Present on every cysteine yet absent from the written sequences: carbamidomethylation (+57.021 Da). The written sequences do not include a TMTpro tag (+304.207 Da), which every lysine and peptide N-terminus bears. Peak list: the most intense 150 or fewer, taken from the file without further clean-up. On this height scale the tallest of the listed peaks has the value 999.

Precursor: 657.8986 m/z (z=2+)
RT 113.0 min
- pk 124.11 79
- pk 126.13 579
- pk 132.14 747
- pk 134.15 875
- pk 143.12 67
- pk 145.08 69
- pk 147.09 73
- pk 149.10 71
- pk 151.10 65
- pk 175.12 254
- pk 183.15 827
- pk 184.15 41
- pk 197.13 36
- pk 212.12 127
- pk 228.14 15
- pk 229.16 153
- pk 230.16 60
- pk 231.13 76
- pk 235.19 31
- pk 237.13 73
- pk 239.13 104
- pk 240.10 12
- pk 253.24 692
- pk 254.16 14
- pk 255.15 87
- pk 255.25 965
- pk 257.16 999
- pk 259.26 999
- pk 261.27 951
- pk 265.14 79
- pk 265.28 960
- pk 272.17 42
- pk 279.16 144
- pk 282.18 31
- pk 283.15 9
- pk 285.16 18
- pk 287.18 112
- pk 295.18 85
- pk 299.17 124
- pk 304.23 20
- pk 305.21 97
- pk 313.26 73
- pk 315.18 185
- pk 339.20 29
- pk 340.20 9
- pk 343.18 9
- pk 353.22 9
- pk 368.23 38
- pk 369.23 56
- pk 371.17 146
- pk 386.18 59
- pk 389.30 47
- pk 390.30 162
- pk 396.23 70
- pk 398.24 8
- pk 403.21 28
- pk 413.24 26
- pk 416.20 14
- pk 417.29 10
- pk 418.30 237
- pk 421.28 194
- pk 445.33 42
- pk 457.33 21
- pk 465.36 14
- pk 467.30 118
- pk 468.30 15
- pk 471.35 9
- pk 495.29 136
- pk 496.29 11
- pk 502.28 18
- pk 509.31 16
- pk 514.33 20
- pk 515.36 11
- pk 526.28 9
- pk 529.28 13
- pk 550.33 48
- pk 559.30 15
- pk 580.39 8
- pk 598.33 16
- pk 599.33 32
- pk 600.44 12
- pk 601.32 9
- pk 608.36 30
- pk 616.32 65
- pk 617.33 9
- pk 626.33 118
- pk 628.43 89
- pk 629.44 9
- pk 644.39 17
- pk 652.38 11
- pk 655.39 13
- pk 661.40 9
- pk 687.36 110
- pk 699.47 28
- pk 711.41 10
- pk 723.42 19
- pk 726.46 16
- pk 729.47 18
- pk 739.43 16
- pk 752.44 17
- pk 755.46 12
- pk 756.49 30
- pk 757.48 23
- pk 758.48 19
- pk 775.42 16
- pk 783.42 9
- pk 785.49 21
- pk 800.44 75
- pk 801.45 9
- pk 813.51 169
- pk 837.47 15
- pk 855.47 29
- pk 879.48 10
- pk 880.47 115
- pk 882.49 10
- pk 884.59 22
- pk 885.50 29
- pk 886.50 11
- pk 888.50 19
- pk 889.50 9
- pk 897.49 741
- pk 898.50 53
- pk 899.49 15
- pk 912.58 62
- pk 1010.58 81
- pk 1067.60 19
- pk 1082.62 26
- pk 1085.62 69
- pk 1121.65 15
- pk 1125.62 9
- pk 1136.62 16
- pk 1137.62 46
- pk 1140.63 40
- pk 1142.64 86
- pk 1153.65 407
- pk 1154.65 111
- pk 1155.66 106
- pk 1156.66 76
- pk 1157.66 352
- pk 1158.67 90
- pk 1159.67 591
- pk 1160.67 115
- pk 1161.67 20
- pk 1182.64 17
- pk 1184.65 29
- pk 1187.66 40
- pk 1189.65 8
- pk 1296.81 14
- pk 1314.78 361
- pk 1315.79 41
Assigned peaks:
| m/z | ion |
|---|---|
| 126.13 | reporter |
| 132.14 | reporter |
| 134.15 | reporter |
| 175.12 | y1 |
| 255.15 | y2-NH3 |
| 272.17 | y2 |
| 305.21 | whole tag |
| 386.18 | y3-NH3 |
| 390.30 | a1 |
| 403.21 | y3 |
| 418.30 | b1 |
| 502.28 | y4 |
| 515.36 | b2 |
| 559.30 | y5 |
| 600.44 | a3 |
| 616.32 | y6 |
| 617.33 | y6 isotope |
| 628.43 | b3 |
| 629.44 | b3 isotope |
| 687.36 | y7 |
| 699.47 | b4 |
| 756.49 | b5 |
| 783.42 | y8-NH3 |
| 800.44 | y8 |
| 801.45 | y8 isotope |
| 813.51 | b6 |
| 880.47 | y9-NH3 |
| 884.59 | a7 |
| 897.49 | y9 |
| 898.50 | y9 isotope |
| 899.49 | y9 2nd isotope |
| 912.58 | b7 |
| 1314.78 | precursor |
| 1315.79 | precursor isotope |
Call: LPLAGGVMPR (prob. 0.99)
Modifications: only the fixed ones; Calculated monoisotopic mass: 1313.7814 Da; Precursor mass error: +0.9 ppm; Bonds covered: 9 of 9; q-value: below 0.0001

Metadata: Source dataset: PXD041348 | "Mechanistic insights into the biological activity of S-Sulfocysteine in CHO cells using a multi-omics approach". Taxonomy: Cricetulus griseus. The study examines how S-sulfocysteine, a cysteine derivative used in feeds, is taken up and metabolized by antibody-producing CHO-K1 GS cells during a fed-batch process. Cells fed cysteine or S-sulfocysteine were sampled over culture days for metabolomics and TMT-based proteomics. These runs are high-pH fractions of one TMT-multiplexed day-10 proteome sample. The sample: run type: fraction series; strain: CHO-K1 GS; material: cells; extract: tryptic peptides, high pH reversed-phase fraction; fraction: fraction 4. Protease used: trypsin. Mass spectrometer: timsTOF Pro.